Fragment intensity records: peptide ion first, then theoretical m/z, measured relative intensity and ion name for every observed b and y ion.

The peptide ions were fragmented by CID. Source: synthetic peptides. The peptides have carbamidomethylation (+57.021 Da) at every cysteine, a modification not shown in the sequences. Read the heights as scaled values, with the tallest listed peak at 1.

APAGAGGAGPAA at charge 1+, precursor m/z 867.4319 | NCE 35
-----
553.273   1.00 b8+
778.384   0.96 b11+
610.294   0.52 b9+
482.236   0.37 b7+
628.305   0.32 y9+
500.246   0.28 y7+
699.342   0.23 y10+
707.347   0.21 b10+
796.395   0.19 y11+
425.214   0.10 b6+
571.283   0.08 y8+
297.156   0.06 b4+
315.166   0.06 y4+
443.225   0.06 y6+
368.193   0.04 b5+
258.145   0.02 y3+
386.203   0.02 y5+
-----

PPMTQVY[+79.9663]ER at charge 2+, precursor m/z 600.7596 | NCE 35
-----
552.233   1.00 y8++
875.366   0.37 y6+
547.191   0.27 y3+
646.260   0.23 y4+
1103.459   0.20 y8+
1006.406   0.16 y7+
1026.400   0.14 b8+
654.328   0.10 b6+
555.260   0.09 b5+
427.201   0.07 b4+
503.707   0.06 y7++
175.119   0.04 y1+
326.153   0.04 b3+
304.162   0.03 y2+
774.318   0.03 y5+
897.358   0.03 b7+
195.113   0.02 b2+
438.187   0.02 y6++
323.633   0.01 y4++
-----

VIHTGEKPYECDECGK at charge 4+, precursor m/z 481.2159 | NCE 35
-----
608.234   1.00 y5+
472.192   0.64 y11+++
438.876   0.32 b11+++
385.533   0.30 b10+++
577.796   0.30 b10++
364.165   0.28 y3+
493.208   0.25 y4+
715.324   0.22 b12++
384.636   0.15 y6++
657.811   0.15 b11++
768.265   0.12 y6+
350.219   0.07 b3+
513.274   0.06 b9++
520.233   0.06 b13+++
570.568   0.06 y14+++
304.621   0.05 y5++
524.882   0.05 y13+++
579.216   0.05 y9++
637.330   0.05 b6+
707.784   0.05 y11++
786.819   0.05 y13++
204.134   0.04 y2+
779.846   0.04 b13++
508.288   0.03 b5+
643.263   0.03 y10++
736.295   0.03 y12++
213.160   0.02 b2+
319.169   0.02 b6++
383.216   0.02 b7++
431.743   0.02 b8++
451.266   0.02 b4+
592.584   0.01 b15+++
-----

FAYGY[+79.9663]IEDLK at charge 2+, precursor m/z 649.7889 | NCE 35
-----
540.736   1.00 y8++
917.402   0.48 y7+
1080.465   0.48 y8+
1039.381   0.10 b8+
617.350   0.09 y5+
860.380   0.09 y6+
219.113   0.08 b2+
260.197   0.07 y2+
576.255   0.06 y9++
382.176   0.05 b3+
682.227   0.04 b5+
1151.502   0.04 y9+
1152.465   0.04 b9+
375.224   0.03 y3+
504.266   0.03 y4+
924.354   0.03 b7+
439.198   0.02 b4+
795.311   0.02 b6+
-----

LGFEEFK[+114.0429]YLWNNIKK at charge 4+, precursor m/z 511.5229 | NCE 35
-----
644.000   1.00 y14+++
624.993   0.75 y13+++
539.806   0.27 y8++
483.240   0.19 b7++
489.942   0.16 y10+++
458.274   0.12 y7++
401.732   0.11 y6++
798.930   0.10 y11++
660.875   0.09 y9++
576.266   0.08 b5+
440.919   0.07 y9+++
502.335   0.04 y4+
723.335   0.04 b6+
734.409   0.04 y10++
802.457   0.04 y6+
863.452   0.04 y12++
171.113   0.03 b2+
447.224   0.03 b4+
616.378   0.03 y5+
632.993   0.03 b14+++
532.956   0.02 y11+++
318.181   0.01 b3+
360.206   0.01 y8+++
564.772   0.01 b8++
621.314   0.01 b9++
-----

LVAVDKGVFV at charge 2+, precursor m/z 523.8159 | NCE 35
-----
834.472   1.00 y8+
782.477   0.40 b8+
213.160   0.27 b2+
265.155   0.22 y2+
664.366   0.20 y6+
929.545   0.20 b9+
465.276   0.18 b9++
763.435   0.14 y7+
284.197   0.08 b3+
383.265   0.07 b4+
417.740   0.02 y8++
467.274   0.02 y9++
498.292   0.02 b5+
549.340   0.02 y5+
626.387   0.02 b6+
421.245   0.01 y4+
933.540   0.01 y9+
-----